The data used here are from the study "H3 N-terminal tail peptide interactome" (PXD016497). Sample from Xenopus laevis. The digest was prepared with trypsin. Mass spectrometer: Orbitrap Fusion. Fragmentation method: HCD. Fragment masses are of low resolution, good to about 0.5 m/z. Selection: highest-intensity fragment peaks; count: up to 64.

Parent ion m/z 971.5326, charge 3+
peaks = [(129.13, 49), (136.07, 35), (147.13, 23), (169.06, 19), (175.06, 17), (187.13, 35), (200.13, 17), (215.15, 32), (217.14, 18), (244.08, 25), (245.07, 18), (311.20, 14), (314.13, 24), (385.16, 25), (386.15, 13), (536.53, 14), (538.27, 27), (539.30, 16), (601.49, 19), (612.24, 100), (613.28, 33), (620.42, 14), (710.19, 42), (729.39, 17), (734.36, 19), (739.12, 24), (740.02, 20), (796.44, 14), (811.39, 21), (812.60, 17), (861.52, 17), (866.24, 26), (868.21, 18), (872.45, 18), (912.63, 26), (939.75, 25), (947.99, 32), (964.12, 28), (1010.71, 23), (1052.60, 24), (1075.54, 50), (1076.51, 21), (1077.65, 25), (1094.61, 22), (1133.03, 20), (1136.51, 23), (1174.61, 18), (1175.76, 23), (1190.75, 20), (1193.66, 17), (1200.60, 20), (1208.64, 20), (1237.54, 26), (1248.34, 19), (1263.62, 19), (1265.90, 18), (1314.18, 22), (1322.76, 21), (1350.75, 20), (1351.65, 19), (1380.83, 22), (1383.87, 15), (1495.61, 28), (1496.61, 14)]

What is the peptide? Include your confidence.
TLVAIGTHDLDTISGPFVYTAKPPASIK
Confidence in the match: 99%

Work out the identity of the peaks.
147.13: y1, 612.24: y6, 811.39: y8, 912.63: y9, 1075.54: y10, 1174.61: y11, 215.15: b2, 314.13: b3, 385.16: b4, 1136.51: b11, 1237.54: b12, 1350.75: b13, 796.44: b16++, 1248.34: b24++, 1383.87: b27++, 129.13: y1-H2O, 729.39: y14-H2O++, 1190.75: b23-H2O++, 187.13: a2, 538.27: y10++ or b6-NH3, 710.19: y13++ or b14-H2O++, 136.07: immonium Y, 613.28: y6 iso1, 1076.51: y10 iso1, 1351.65: b13 iso1

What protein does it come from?
Phenylalanine--tRNA ligase beta subunit (farsb.L, Q7T0M8), residues 156 to 183 (shared; other genes: 1).